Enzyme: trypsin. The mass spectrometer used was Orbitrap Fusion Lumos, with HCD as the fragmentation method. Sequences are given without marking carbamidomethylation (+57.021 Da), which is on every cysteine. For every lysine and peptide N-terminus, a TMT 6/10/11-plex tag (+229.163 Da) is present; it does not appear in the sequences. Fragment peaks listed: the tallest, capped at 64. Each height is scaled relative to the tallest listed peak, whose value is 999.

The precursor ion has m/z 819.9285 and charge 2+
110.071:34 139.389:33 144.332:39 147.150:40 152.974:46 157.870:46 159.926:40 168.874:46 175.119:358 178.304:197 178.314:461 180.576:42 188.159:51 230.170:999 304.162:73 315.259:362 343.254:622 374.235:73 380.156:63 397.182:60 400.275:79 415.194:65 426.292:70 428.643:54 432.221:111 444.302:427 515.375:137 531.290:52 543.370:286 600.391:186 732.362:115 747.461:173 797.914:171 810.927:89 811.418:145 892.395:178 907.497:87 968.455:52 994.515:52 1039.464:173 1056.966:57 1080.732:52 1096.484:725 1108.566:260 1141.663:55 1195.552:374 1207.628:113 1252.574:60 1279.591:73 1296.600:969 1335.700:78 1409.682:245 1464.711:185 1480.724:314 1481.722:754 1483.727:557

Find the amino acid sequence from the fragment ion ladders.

Taking the precursor at m/z 819.9285 with its charge of 2+, we get a neutral mass of 1637.842 Da.

y series, read from the C-terminus, starting from water plus a proton (19.018):
y1 175.119: +156.101 = R
y2 304.162: +129.043 = E
y3 432.221: +128.059 = Q
y4 531.290: +99.069 = V
y6 732.362: +201.072 = a mass that would fit N + S
y7 892.395: +160.033 = C(+57.02)
y8 1039.464: +147.069 = F
y9 1096.484: +57.020 = G
y10 1195.552: +99.068 = V
y11 1296.600: +101.048 = T
Remaining mass between the last y ion and MH+: 342.25 = L/I with the terminal +229.16

Stepping through the b ions from the N-terminus, beginning from a proton (1.007):
b1 343.254: +342.247 = L/I with the terminal +229.16
b2 444.302: +101.048 = T
b3 543.370: +99.068 = V
b4 600.391: +57.021 = G
b5 747.461: +147.070 = F
b6 907.497: +160.036 = C(+57.02)
b7 994.515: +87.018 = S
b8 1108.566: +114.051 = N
b9 1207.628: +99.062 = V
b10 1335.700: +128.072 = Q
Subtract the last b ion from the whole peptide (MH+, less water): 285.14 = a mass that would fit E + R, or V + W

The match is the peptide ITVGFCSNVQER. Its calculated mass is 1637.840 Da. The ladders do not distinguish L from I.

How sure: 99%
Fragment matches: 175.12 = y1+; 230.17 = cleaved tag; 304.16 = y2+; 315.26 = a1+; 343.25 = b1+; 415.19 = y3-NH3+; 426.29 = b2-H2O+; 432.22 = y3+; 444.30 = b2+; 515.38 = a3+; 531.29 = y4+; 543.37 = b3+; 600.39 = b4+; 732.36 = y6+; 747.46 = b5+; 810.93 = parent-H2O++; 811.42 = parent-NH3++; 892.40 = y7+; 907.50 = b6+; 994.52 = b7+; 1039.46 = y8+; 1096.48 = y9+; 1108.57 = b8+; 1195.55 = y10+; 1207.63 = b9+; 1296.60 = y11+; 1335.70 = b10+